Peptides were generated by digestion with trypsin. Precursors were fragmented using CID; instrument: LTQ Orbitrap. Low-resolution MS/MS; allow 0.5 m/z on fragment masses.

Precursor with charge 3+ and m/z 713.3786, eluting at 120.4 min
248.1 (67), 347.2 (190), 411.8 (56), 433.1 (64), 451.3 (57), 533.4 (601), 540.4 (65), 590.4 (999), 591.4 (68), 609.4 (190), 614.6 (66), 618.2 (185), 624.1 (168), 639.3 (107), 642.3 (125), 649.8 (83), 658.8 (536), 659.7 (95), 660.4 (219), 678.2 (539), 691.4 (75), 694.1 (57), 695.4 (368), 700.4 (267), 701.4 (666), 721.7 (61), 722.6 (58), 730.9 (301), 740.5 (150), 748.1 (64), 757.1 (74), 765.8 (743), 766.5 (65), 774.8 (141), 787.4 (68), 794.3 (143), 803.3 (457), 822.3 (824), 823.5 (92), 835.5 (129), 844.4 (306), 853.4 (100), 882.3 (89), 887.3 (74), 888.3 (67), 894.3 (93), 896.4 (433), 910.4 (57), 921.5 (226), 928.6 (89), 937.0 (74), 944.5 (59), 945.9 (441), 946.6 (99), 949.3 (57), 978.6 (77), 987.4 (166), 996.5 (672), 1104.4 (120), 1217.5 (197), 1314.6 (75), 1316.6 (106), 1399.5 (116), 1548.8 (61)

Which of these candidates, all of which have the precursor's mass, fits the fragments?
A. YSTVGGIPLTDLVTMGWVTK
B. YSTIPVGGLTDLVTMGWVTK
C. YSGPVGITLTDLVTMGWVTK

Pick A, YSTVGGIPLTDLVTMGWVTK.

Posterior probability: 0.99
Fragment ions:
248.1  y2
347.2  y3
533.4  y4
590.4  y5
822.3  y7
411.8  y7++
921.5  y8
730.9  y13++
787.4  y14++
844.4  y16++
894.3  y17++
944.5  y18++
451.3  b4
678.2  b7
1104.4  b11
1217.5  b12
609.4  b12++
1316.6  b13
658.8  b13++
1548.8  b15
774.8  b15++
803.3  b16++
896.4  b17++
945.9  b18++
996.5  b19++
835.5  y16-H2O++
433.1  b4-H2O
660.4  b7-H2O
649.8  b13-H2O++
700.4  b14-H2O++
765.8  b15-H2O++
794.3  b16-H2O++
937.0  b18-H2O++
591.4  y5 M+1
823.5  y7 M+1